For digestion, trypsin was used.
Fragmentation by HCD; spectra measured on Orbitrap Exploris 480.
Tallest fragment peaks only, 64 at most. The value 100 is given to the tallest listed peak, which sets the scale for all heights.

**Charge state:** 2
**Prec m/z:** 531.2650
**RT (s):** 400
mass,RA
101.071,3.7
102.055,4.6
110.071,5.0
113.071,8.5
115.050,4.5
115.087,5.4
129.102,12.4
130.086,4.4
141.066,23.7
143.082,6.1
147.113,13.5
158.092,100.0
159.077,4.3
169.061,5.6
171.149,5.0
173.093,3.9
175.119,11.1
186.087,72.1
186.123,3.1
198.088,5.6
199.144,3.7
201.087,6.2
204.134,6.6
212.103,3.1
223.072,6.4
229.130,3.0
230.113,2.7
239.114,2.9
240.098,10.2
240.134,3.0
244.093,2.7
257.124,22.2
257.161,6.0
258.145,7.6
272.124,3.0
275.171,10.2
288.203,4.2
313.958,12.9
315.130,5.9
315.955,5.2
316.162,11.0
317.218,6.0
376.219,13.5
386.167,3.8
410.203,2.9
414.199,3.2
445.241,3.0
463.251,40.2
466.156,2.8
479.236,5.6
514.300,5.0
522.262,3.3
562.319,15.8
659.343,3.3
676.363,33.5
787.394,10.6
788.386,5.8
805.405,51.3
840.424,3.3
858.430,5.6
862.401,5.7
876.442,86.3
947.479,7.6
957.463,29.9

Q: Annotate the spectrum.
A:
| m/z | ion |
|---|---|
| 147.11 | y1 +K |
| 275.17 | y2 +Q |
| 376.22 | y3 +T |
| 463.25 | y4 +S |
| 562.32 | y5 +V |
| 676.36 | y6 +N |
| 805.41 | y7 +E |
| 876.44 | y8 +A |
| 947.48 | y9 +A |
| 186.09 | b2 +NA |
| 257.12 | b3 +A |
| 386.17 | b4 +E |
| 129.10 | y1-H2O |
| 130.09 | y1-NH3 |
| 257.16 | y2-H2O |
| 258.15 | y2-NH3 |
| 445.24 | y4-H2O |
| 787.39 | y7-H2O |
| 788.39 | y7-NH3 |
| 858.43 | y8-H2O |
| 169.06 | b2-NH3 |
| 239.11 | b3-H2O |
| 240.10 | b3-NH3 |
| 158.09 | a2 |
| 229.13 | a3 |
| 522.26 | precursor-H2O^2 |
| 115.09 | int AA-CO |
| 143.08 | int AA |
| 173.09 | int AE-CO |
| 201.09 | int AE |
| 212.10 | int TQ-H2O |
| 230.11 | int TQ |
| 244.09 | int EN |
| 272.12 | int AAE |
| 315.13 | int AEN |
| 414.20 | int AENV |
| 101.07 | imm. Q |
| 102.06 | imm. E |

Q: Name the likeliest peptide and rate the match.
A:
1) NAAENVSTQK (99%)

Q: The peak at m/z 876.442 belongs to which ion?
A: Peak m/z 876.442 -> y8: the last 8 residues (AENVSTQK), charge 1+.